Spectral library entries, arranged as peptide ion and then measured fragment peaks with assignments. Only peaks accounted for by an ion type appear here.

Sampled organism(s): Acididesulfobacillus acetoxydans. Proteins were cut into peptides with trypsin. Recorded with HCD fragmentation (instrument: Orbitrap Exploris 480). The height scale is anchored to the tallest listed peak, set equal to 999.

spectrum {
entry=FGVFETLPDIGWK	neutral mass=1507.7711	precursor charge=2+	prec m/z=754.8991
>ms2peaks
{120.081, 725} [imm(F)]
{129.103, 662} [y1-H2O+]
{147.114, 189} [y1+]
{171.113, 111} [int IG]
{205.098, 461} [b2+]
{213.088, 143} [int PD]
{277.119, 174} [int FE]
{304.168, 343} [b3+]
{390.216, 206} [y3+]
{503.299, 270} [y4+]
{715.383, 999} [y6+]
{828.471, 146} [y7+]
{929.511, 602} [y8+]
{1058.558, 385} [y9+]
{1205.610, 450} [y10+]
}
Est. probability: 99%